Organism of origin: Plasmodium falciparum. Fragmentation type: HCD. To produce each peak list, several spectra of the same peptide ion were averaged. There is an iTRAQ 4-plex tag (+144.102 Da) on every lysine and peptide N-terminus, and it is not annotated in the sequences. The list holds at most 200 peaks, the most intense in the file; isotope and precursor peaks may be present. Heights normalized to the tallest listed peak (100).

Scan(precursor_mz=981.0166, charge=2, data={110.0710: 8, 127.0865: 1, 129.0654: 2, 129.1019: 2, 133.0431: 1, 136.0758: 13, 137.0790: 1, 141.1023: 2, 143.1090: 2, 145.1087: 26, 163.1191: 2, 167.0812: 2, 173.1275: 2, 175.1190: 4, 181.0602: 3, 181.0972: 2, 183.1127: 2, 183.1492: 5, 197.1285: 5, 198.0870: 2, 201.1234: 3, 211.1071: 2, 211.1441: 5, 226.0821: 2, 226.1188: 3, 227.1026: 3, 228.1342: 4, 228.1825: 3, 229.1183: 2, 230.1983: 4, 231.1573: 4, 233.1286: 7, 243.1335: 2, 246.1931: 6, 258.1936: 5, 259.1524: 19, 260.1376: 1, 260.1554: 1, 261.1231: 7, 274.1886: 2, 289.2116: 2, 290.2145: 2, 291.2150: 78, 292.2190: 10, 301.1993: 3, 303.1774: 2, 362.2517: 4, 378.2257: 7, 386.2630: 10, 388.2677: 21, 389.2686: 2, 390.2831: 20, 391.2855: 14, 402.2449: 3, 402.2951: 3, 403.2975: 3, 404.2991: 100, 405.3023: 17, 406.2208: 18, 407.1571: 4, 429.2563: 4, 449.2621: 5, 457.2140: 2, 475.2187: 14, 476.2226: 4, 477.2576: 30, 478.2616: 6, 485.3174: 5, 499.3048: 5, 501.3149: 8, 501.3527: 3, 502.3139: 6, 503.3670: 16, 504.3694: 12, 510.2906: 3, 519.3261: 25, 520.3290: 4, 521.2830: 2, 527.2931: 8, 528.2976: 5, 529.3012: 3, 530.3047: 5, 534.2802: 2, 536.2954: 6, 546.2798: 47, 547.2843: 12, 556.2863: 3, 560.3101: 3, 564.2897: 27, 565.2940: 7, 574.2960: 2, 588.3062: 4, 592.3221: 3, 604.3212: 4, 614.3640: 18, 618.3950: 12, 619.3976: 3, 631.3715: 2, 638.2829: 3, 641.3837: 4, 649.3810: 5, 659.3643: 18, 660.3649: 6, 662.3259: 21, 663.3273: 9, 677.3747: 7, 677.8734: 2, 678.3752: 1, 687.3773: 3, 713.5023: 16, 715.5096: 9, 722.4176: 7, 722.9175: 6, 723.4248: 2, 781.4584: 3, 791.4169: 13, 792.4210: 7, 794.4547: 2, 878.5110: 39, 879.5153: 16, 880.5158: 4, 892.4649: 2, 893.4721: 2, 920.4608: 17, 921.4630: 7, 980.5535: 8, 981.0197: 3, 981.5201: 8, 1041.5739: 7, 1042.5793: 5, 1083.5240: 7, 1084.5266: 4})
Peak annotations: Y immonium (136.0758), Y immonium M+1 (137.0790), cleaved tag (145.1087), int. SI-CO (173.1275), int. SI-H2O (183.1127), int. SI (201.1234), int. IN (228.1342), int. DI (229.1183), a1+ (231.1573), int. YP-CO (233.1286), b1+ (259.1524), b1+ M+1 (260.1554), int. YP (261.1231), y1-NH3+ (274.1886), y1+ (291.2150), y1+ M+1 (292.2190), a2+ (378.2257), y2+ (404.2991), y2+ M+1 (405.3023), b2+ (406.2208), int. NEY (407.1571), a3+ (449.2621), int. PYVD (475.2187), int. PYVD M+1 (476.2226), b3+ (477.2576), b3+ M+1 (478.2616), y3-H2O+ (501.3149), y3-H2O+ M+1 (502.3139), y3+ (519.3261), y3+ M+1 (520.3290), a4+ (536.2954), b4-H2O+ (546.2798), b4-H2O+ M+1 (547.2843), b4+ (564.2897), b4+ M+1 (565.2940), int. PYVDI (588.3062), y4+ (618.3950), y4+ M+1 (619.3976), a5+ (649.3810), b5-H2O+ (659.3643), b5-H2O+ M+1 (660.3649), b5+ (677.3747), b5+ M+1 (678.3752), y5+ (781.4584), b6+ (791.4169), b6+ M+1 (792.4210), y6+ (878.5110), y6+ M+1 (879.5153), y6+ M+2 (880.5158), a7+ (892.4649), a7+ M+1 (893.4721), b7+ (920.4608), b7+ M+1 (921.4630), prec++ (981.0197), y7+ (1041.5739), y7+ M+1 (1042.5793), b8+ (1083.5240), b8+ M+1 (1084.5266)
Top hit: NFASINEYPYVDIK - almost certain, 99%
Modifications: only the fixed ones
Calculated monoisotopic mass: 1960.0186 Da
Bonds covered: 13 of 13
Residues the ladder does not order: none